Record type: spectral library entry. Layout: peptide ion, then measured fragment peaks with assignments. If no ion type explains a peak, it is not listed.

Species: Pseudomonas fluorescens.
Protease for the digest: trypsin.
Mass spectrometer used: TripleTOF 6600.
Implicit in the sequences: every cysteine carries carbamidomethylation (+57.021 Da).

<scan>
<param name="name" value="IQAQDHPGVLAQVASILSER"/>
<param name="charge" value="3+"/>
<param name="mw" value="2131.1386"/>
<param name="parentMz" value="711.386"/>
<mz>86.098 175.119 201.122 242.150 391.191 504.274 600.332 617.358 693.345 704.393 758.414 775.428 847.413 874.501 901.988 937.506 1002.551 1059.562 1073.594 1130.591 1258.655 1357.705 1439.815 1801.974 1872.994 1890.985 2132.130</mz>
<i>36 5 4 4 5 12 4 5 3 37 5 100 4 25 4 12 8 9 12 8 7 8 9 5 80 24 77</i>
<ion>"L/I immonium" "y(1)" "internal SI" "b(2)" "y(3)" "y(4)" "y(5)-NH3" "y(5)" "b(6)" "y(6)" "b(15)(2+)" "y(7)" "b(8)" "y(8)" "y(17)-NH3(2+)" "y(18)-NH3(2+)" "y(9)" "b(10)" "y(10)" "b(11)" "b(12)" "b(13)" "y(14)" "y(17)-H2O" "y(18)-H2O" "y(18)" "parent"</ion>
</scan>
Probability correct: 99%